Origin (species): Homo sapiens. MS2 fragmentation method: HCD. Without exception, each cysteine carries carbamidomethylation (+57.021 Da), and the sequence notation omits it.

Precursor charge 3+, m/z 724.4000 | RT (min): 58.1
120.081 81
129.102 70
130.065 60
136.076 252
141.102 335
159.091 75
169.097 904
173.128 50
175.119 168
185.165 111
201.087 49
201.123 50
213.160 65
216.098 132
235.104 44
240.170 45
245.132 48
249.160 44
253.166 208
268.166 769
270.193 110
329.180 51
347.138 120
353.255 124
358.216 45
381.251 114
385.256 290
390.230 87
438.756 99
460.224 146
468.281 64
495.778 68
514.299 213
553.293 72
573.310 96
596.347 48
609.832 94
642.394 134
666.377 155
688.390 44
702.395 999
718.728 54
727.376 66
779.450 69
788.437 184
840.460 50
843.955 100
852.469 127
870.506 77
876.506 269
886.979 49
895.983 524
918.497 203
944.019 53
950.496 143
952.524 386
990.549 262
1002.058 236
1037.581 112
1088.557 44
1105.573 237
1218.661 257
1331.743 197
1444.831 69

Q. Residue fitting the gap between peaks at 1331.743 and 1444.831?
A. Taking the difference yields 113.088, in agreement with leucine or isoleucine (L/I), residue mass 113.084.

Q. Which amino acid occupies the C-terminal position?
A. Arginine, symbol R.

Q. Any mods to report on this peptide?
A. No, none.

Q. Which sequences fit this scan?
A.
1. PAVISQMLLLDNPHKEPIR (good)

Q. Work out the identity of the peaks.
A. y1+ (175.119); y3+ (385.256); y4+ (514.299); y5+ (642.394); y6+ (779.450); y6++ (390.230); y7+ (876.506); y7++ (438.756); y8+ (990.549); y8++ (495.778); y9+ (1105.573); y9++ (553.293); y10+ (1218.661); y10++ (609.832); y11+ (1331.743); y11++ (666.377); y12+ (1444.831); y13++ (788.437); y14++ (852.469); y15++ (895.983); y16++ (952.524); y17++ (1002.058); y18++ (1037.581); b2+ (169.097); b3+ (268.166); b4+ (381.251); b5+ (468.281); b6+ (596.347); b7+ (727.376); b8+ (840.460); y2-H2O+ (270.193); y9-NH3+ (1088.557); y14-NH3++ (843.955); y15-H2O++ (886.979); y16-NH3++ (944.019); a2+ (141.102); a3+ (240.170); a4+ (353.255); precursor-NH3+++ (718.728); internal IS-CO (173.128); internal VI-CO (185.165); internal IS (201.123); internal VI (213.160); internal SQ (216.098); internal ML (245.132); internal ISQ (329.180); internal SQM (347.138); internal MLL (358.216); internal ISQM (460.224); internal PHKEPI (702.395)